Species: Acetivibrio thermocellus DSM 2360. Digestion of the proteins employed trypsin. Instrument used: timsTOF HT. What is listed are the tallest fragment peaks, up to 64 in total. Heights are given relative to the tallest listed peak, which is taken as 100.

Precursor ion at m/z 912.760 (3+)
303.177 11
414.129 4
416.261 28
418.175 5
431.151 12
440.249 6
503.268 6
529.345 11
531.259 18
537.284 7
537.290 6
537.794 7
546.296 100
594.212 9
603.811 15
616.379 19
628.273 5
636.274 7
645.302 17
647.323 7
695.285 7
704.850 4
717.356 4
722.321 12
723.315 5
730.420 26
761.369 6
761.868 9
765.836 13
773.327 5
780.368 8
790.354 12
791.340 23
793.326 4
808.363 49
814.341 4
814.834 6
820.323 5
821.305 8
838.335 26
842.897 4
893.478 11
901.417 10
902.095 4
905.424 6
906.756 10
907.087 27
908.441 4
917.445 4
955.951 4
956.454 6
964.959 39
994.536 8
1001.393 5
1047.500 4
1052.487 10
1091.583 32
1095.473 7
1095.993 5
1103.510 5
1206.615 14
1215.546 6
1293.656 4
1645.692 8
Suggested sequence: IGTC[+57.0215]VNYPFYNNSDPTYNSILQR
Match confidence: 0.99
Mods: carbamidomethylation on C4 | Share of listed intensity explained: 77% | Backbone bonds with an ion: 16 of 22 | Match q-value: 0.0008
Annotated peaks: y(2) at 303.18, y(3) at 416.26, y(4) at 529.35, y(5) at 616.38, y(6) at 730.42, y(7) at 893.48, y(8) at 994.54, y(9) at 1091.58, y(9) 2+ at 546.30, y(10) at 1206.62, y(10) 2+ at 603.81, y(11) at 1293.66, y(11) 2+ at 647.32, y(13) 2+ at 761.37, y(14) 2+ at 842.90, y(16) 2+ at 964.96, y(18) 2+ at 1103.51, b(5) at 531.26, b(6) at 645.30, b(7) at 808.36, b(8) at 905.42, b(9) at 1052.49, b(10) at 1215.55, b(14) at 1645.69, y(9)-H2O 2+ at 537.29, y(16)-H2O 2+ at 955.95, y(16)-NH3 2+ at 956.45, b(6)-NH3 at 628.27, b(7)-H2O at 790.35, b(7)-NH3 at 791.34, a(7) at 780.37, precursor-H2O 3+ at 906.76, precursor-NH3 3+ at 907.09, internal GTC[+57.0215]V at 418.18, internal NNSD at 431.15, internal PFYNN at 636.27, y(9)-H2O 2+ isotope at 537.79, y(13) 2+ isotope at 761.87